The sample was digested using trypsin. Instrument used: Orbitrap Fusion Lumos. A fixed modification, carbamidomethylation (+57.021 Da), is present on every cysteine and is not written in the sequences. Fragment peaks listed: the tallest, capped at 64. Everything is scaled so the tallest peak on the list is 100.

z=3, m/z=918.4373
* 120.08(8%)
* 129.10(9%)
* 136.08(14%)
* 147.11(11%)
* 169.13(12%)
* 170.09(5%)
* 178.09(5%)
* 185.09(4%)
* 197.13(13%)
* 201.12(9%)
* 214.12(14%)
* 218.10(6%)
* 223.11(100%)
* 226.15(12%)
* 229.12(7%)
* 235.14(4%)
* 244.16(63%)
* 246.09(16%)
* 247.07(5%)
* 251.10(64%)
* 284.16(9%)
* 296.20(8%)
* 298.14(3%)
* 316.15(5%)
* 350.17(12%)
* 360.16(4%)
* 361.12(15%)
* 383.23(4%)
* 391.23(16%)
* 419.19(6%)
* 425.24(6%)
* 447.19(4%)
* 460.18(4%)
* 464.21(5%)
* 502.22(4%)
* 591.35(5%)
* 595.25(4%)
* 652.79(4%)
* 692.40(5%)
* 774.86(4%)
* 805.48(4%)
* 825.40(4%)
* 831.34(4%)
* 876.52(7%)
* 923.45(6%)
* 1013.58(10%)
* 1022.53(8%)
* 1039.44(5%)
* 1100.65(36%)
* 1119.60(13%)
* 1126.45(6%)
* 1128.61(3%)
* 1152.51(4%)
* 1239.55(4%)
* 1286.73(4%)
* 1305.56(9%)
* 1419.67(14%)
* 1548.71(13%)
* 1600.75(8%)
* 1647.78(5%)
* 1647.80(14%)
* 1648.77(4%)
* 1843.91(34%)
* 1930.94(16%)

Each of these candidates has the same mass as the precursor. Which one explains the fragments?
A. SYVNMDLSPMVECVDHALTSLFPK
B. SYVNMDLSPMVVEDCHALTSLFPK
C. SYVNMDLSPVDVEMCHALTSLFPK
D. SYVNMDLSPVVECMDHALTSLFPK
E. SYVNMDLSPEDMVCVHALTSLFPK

D, that is, SYVNMDLSPVVECMDHALTSLFPK.

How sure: 0.99
Peak assignments: 223.11 (a2) | 251.10 (b2) | 244.16 (y2) | 1843.91 (y16) | 391.23 (y3) | 246.09 (int NM) | 1930.94 (y17) | 361.12 (int NMD) | 214.12 (int VN) | 136.08 (immonium Y) | 1419.67 (y12) | 1548.71 (y13) | 197.13 (int PV) | 226.15 (y2-H2O) | 350.17 (b3) | 169.13 (int PV-CO) | 147.11 (y1) | 1013.58 (y9) | 129.10 (y1-H2O) | 201.12 (int LS) | 284.16 (int SPV) | 1022.53 (y18^2) | 120.08 (immonium F) | 296.20 (int PVV) | 229.12 (int DL) | 876.52 (y8) | 425.24 (int PVVE) | 218.10 (int NM-CO) | 316.15 (int DLS) | 692.40 (y6) | 1647.78 (y14) | 464.21 (b4) | 591.35 (y5) | 247.07 (int MD) | 460.18 (int VNMD) | 805.48 (y7) | 360.16 (int MDL) | 185.09 (int SP) | 383.23 (int SPVV) | 595.25 (b5) | 447.19 (b4-NH3) | 774.86 (y13^2) | 298.14 (int DLS-H2O) | 1128.61 (y10)